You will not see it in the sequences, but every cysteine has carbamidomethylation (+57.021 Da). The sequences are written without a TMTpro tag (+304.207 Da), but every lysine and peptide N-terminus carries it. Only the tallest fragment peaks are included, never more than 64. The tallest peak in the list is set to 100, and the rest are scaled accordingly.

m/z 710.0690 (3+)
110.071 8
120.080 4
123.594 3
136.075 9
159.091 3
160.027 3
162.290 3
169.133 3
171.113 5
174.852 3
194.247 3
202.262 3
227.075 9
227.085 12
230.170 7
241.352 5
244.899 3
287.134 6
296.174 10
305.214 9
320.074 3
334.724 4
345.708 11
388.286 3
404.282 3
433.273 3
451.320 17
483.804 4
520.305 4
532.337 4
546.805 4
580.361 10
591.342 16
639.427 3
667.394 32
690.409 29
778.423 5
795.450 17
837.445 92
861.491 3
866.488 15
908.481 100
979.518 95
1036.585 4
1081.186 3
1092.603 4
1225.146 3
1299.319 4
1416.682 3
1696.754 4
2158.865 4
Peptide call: QSAVM(+15.99)AALAVAQSEK
Posterior probability: 99%
Not ruled out: none
Modifications: oxidation on M5; Elemental formula: C79[13C]14H160N20[15N]4O29S; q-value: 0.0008; Order taken from the database: A9-V10
Peak annotations: 451.320 is y1; 580.361 is y2; 667.394 is y3; 795.450 is y4; 866.488 is y5; 1036.585 is y7; 433.273 is b1; 520.305 is b2; 591.342 is b3; 690.409 is b4; 837.445 is b5; 908.481 is b6; 979.518 is b7; 1092.603 is b8; 778.423 is y4-NH3; 171.113 is internal AV; 287.134 is internal AQS; 305.214 is tag ion

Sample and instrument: The sample was digested using trypsin. Run on Orbitrap Exploris 480. Peaks come from MaxQuant's processed lists, in which most multiply charged fragments are given as 1+.